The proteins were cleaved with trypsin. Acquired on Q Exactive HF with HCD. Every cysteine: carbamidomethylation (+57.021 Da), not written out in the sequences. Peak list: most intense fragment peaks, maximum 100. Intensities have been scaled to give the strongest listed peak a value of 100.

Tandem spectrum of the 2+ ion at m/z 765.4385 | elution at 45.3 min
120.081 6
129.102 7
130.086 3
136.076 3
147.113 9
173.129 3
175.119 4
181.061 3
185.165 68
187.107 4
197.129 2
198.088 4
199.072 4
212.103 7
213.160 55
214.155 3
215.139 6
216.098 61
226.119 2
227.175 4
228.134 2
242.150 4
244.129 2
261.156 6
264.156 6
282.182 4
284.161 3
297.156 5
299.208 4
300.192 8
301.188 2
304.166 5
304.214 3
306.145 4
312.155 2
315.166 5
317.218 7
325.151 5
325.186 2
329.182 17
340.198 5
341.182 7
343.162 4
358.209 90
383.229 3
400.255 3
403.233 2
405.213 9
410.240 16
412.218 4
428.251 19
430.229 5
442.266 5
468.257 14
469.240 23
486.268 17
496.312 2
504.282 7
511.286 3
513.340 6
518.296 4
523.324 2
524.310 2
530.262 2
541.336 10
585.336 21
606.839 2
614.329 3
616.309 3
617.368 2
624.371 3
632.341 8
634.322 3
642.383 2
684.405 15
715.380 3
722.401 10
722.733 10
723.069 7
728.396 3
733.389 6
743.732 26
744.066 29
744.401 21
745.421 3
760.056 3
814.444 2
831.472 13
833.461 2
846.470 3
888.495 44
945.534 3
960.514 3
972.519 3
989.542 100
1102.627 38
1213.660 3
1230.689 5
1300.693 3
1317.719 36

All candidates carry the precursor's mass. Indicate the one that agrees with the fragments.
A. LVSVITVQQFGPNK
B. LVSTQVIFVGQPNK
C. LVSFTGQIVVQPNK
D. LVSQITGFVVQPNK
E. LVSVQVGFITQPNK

D, that is, LVSQITGFVVQPNK.

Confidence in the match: near certain
Ions assigned: 989.542: y9, 358.209: y3, 185.165: a2, 216.098: int SQ, 213.160: b2, 888.495: y8, 1102.627: y10, 1317.719: y12, 469.240: y4-NH3, 585.336: y5, 428.251: b4, 329.182: int SQI, 486.268: y4, 410.240: b4-H2O, 684.405: y6, 468.257: y4-H2O, 831.472: y7, 541.336: b5, 405.213: int TGFV, 147.113: y1, 300.192: b3, 212.103: int PN, 129.102: y1-H2O, 341.182: y3-NH3, 120.081: F immonium, 261.156: y2, 215.139: int IT, 513.340: a5, 340.198: y3-H2O, 1230.689: y11, 315.166: int VSQ, 297.156: int VSQ-H2O, 304.166: int GFV, 430.229: int SQIT, 242.150: int QI, 282.182: b3-H2O, 306.145: int TGF, 187.107: int VS, 198.088: int SQ-H2O, 1213.660: y11-NH3, 945.534: b9, 972.519: y9-NH3, 1300.693: y12-NH3, 846.470: b8, 400.255: a4, 130.086: y1-NH3, 214.155: int QI-CO, 624.371: b6-H2O, 523.324: b5-H2O, 403.233: int GFVV, 642.383: b6, 814.444: y7-NH3, 244.129: y2-NH3, 606.839: y11-H2O^2, 524.310: b5-NH3, 228.134: int VQ, 197.129: int IT-H2O, 226.119: int QP, 325.186: int VQP